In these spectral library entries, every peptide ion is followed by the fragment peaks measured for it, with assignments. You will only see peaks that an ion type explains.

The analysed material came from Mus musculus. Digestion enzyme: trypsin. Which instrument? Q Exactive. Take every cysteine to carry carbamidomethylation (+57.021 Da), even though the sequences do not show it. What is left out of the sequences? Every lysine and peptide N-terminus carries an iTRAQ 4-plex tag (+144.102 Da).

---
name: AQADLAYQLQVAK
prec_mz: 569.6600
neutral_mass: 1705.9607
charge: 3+
MZ: [136.076, 145.109, 242.150, 291.215, 292.129, 362.252, 415.242, 461.321, 530.269, 572.354, 589.381, 643.354, 702.463, 714.391, 877.455]
ab: [859, 243, 117, 999, 145, 592, 106, 377, 639, 204, 132, 568, 166, 897, 132]
annotation: ["Y immonium", "tag ion", "internal-QL", "y(1)", "internal-YQ", "y(2)", "b(3)", "y(3)", "b(4)", "y(4)-NH3", "y(4)", "b(5)", "y(5)", "b(6)", "b(7)"]
Confidence: 99%

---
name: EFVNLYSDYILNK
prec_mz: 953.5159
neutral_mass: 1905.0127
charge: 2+
MZ: [136.076, 145.108, 246.156, 274.152, 291.214, 366.129, 388.231, 405.257, 421.221, 492.292, 501.314, 518.342, 520.291, 634.332, 747.418]
ab: [492, 877, 510, 999, 663, 231, 882, 660, 905, 342, 324, 621, 425, 987, 382]
annotation: ["Y immonium", "tag ion", "a(1)", "b(1)", "y(1)", "internal-YSD", "y(2)-NH3", "y(2)", "b(2)", "a(3)", "y(3)-NH3", "y(3)", "b(3)", "b(4)", "b(5)"]
Confidence: 99%

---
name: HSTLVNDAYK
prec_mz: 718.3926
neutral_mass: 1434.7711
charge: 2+
MZ: [110.071, 136.075, 145.109, 282.167, 291.214, 452.238, 454.278, 470.247, 525.314, 583.332, 640.346, 754.387, 853.455, 1067.587, 1154.617]
ab: [117, 111, 554, 145, 999, 146, 393, 121, 617, 142, 162, 293, 181, 99, 196]
annotation: ["H immonium", "Y immonium", "tag ion", "b(1)", "y(1)", "b(3)-H2O", "y(2)", "b(3)", "y(3)", "b(4)", "y(4)", "y(5)", "y(6)", "y(8)", "y(9)"]
Confidence: 99%

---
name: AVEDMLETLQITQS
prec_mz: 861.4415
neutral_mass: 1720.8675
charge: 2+
MZ: [101.071, 145.108, 187.144, 197.128, 214.155, 215.139, 216.098, 216.145, 217.082, 230.113, 234.108, 242.150, 315.215, 317.145, 318.129, 325.187, 343.197, 444.257, 558.284, 559.284, 662.330, 690.325, 775.413, 803.409, 932.451, 1015.488, 1033.498, 1128.569]
ab: [57, 48, 108, 53, 51, 86, 217, 90, 158, 214, 61, 118, 113, 55, 49, 80, 57, 170, 46, 999, 77, 877, 51, 495, 399, 407, 157, 46]
annotation: ["Q immonium", "tag ion", "internal-TL-CO", "internal-TL-H2O", "internal-LQ-CO", "internal-TL", "y(2)-H2O", "b(1)", "y(2)-NH3", "internal-TQ", "y(2)", "internal-LQ", "b(2)", "y(3)-H2O", "y(3)-NH3", "internal-TLQ-H2O", "internal-TLQ", "b(3)", "y(5)-H2O", "b(4)", "a(5)", "b(5)", "a(6)", "b(6)", "b(7)", "b(8)-H2O", "b(8)", "b(9)-H2O"]
Confidence: 99%

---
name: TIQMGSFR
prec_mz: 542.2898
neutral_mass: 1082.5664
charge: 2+
MZ: [120.081, 145.108, 158.093, 175.119, 218.162, 242.150, 246.157, 305.161, 331.246, 359.241, 449.215, 459.305, 466.241, 487.300, 533.285, 533.780, 580.255, 597.282, 618.341, 675.363, 707.331, 708.314, 725.341, 744.385, 838.425]
ab: [269, 346, 215, 626, 555, 88, 651, 222, 86, 222, 140, 117, 362, 483, 85, 92, 171, 595, 105, 116, 106, 289, 746, 111, 999]
annotation: ["F immonium", "tag ion", "y(1)-NH3", "y(1)", "a(1)", "internal-IQ", "b(1)", "y(2)-NH3", "a(2)", "b(2)", "y(4)-NH3", "a(3)", "y(4)", "b(3)", "precursor-H2O++", "precursor-NH3++", "y(5)-NH3", "y(5)", "b(4)", "b(5)", "y(6)-H2O", "y(6)-NH3", "y(6)", "b(6)-H2O", "y(7)"]
Confidence: 99%

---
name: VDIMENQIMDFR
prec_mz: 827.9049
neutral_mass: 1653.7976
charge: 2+
MZ: [120.081, 145.108, 158.092, 175.119, 216.182, 243.109, 244.177, 305.161, 322.187, 359.205, 444.294, 472.289, 503.192, 603.330, 732.373, 846.417, 923.442, 1052.483, 1183.523, 1296.608, 1411.635]
ab: [77, 274, 70, 239, 61, 66, 67, 99, 999, 771, 79, 267, 48, 89, 72, 52, 96, 90, 142, 93, 97]
annotation: ["F immonium", "tag ion", "y(1)-NH3", "y(1)", "a(1)", "internal-NQ", "b(1)", "y(2)-NH3", "y(2)", "b(2)", "a(3)", "b(3)", "internal-MENQ", "b(4)", "b(5)", "b(6)", "y(7)", "y(8)", "y(9)", "y(10)", "y(11)"]
Confidence: 99%